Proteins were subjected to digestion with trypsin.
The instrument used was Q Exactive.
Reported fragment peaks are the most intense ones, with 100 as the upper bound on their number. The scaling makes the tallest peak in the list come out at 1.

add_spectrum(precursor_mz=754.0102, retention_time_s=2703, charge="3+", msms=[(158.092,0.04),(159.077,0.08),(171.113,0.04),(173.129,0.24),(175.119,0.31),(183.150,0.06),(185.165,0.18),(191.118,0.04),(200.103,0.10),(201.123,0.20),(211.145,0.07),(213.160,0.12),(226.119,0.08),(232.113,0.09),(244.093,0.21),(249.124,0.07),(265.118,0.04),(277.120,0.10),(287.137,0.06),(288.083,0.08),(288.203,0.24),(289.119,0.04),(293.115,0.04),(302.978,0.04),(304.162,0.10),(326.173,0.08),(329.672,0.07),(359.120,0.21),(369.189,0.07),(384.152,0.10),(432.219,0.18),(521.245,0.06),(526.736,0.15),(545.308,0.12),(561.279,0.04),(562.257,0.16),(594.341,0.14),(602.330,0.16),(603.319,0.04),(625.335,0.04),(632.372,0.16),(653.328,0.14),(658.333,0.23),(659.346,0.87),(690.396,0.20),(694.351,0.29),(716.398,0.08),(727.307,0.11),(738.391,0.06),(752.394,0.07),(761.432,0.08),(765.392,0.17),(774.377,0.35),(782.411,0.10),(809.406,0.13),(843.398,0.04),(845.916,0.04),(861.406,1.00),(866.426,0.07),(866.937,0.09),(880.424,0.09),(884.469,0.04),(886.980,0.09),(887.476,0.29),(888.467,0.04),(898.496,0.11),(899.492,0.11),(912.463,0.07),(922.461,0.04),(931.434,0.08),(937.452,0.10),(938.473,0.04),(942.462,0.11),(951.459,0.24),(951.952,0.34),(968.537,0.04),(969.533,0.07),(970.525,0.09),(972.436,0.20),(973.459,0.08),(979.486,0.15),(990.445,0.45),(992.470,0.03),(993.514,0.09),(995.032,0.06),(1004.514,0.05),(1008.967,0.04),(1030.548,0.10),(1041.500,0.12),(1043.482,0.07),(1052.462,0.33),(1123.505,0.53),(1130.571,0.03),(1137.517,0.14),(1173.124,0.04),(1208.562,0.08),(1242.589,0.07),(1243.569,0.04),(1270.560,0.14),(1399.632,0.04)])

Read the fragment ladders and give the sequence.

The precursor at m/z 754.0102, charge 3+, has a neutral mass of 2259.009 Da.

y-ion series, C-terminus onward, starting at 19.018 (water plus a proton):
y1 175.119: +156.101 = R
y2 304.162: +129.043 = E
y3 432.219: +128.057 = Q
y4 545.308: +113.089 = L/I
y5 602.330: +57.022 = G
y6 659.346: +57.016 = G
y7 774.377: +115.031 = D
y8 861.406: +87.029 = S
y9 990.445: +129.039 = E
y10 1137.517: +147.072 = F
y11 1208.562: +71.045 = A
Final y -> MH+: 1051.45 = a gap, not read here

Beginning at a proton (1.007), read the b ions from the N-terminus:
b ion 244.093: +243.086 = tentatively D + Q, or E + N, or G + W, order unknown
b ion 359.120: +115.027 = D
b ion 727.307: +368.187 = a gap, not read here
b ion 937.452: +210.145 = tentatively L/I + P, order unknown
b ion 1052.462: +115.010 = D
b ion 1123.505: +71.043 = A
b ion 1270.560: +147.055 = F

The steps fix [243.086]D[368.187][210.145]DAFESDGGLQER, where a mass stands for residues that they leave open. Mass does not tell L from I, so L stands for either.

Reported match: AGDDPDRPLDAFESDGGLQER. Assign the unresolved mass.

243.086 = AGD (calculated 243.086)
368.187 = PDR (calculated 368.181)
210.145 = PL (calculated 210.137)
Whole peptide: calculated 2259.004 Da, measured 2259.009.

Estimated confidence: almost certain
Identified fragments: y1-NH3 = 158.092 | int. GL = 171.113 | y1 = 175.119 | int. PL-CO = 183.150 | int. PL = 211.145 | b3 = 244.093 | int. FE-CO = 249.124 | int. FE = 277.120 | y2-NH3 = 287.137 | int. GDD = 288.083 | y2 = 304.162 | int. PLD = 326.173 | b4 = 359.120 | int. PDR = 369.189 | y3 = 432.219 | b10++ = 526.736 | y4 = 545.308 | b11++ = 562.257 | y5 = 602.330 | y6 = 659.346 | int. PDRPLD = 694.351 | b7 = 727.307 | y7 = 774.377 | y8-H2O = 843.398 | y8 = 861.406 | b9 = 937.452 | y17-H2O++ = 942.462 | y17++ = 951.459 | y17++ iso1 = 951.952 | y9-H2O = 972.436 | y9 = 990.445 | y18++ = 1008.967 | b10 = 1052.462 | b11 = 1123.505 | y10 = 1137.517 | y11 = 1208.562 | b12 = 1270.560 | b13 = 1399.632